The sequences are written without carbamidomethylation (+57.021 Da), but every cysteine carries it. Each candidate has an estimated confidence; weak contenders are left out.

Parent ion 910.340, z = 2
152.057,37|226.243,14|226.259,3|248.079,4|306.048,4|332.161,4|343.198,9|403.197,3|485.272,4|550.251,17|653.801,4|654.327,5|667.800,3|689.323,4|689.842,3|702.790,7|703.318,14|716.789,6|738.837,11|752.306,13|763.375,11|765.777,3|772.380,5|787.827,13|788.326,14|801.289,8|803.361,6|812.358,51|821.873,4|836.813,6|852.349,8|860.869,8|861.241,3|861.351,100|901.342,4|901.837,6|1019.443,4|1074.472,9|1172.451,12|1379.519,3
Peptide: KVDAAS[+79.9663]RS[+79.9663]QS[+79.9663]PYAAE (good)
Mods: phosphorylation on S6, phosphorylation on S8 and phosphorylation on S10
Chemical formula: C66H109N20O34P3
Calculated mass: 1818.6628 Da
Matched intensity: 50%
Cleavages seen: 6 of 14
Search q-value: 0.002
Species: Arabidopsis thaliana
Precursor neutral mass: 1818.665 Da
Fragment assignments: 332.16 is int(PYA), 343.20 is b3, 403.20 is int(PYAA), 485.27 is b5, 550.25 is y5, 716.79 is b12-H3PO4^2+, 752.31 is b13-H3PO4^2+, 765.78 is b12^2+, 787.83 is b14-H3PO4^2+, 788.33 is b14-H3PO4^2+ isotope, 801.29 is b13^2+, 836.81 is b14^2+, 861.35 is p-H3PO4^2+, 901.34 is p-H2O^2+, 901.84 is p-H2O^2+ isotope, 1172.45 is b10-H3PO4

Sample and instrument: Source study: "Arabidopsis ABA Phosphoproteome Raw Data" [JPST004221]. Sampled organism(s): Arabidopsis thaliana. Cleaved with trypsin. Instrument = Q Exactive; fragmentation = HCD.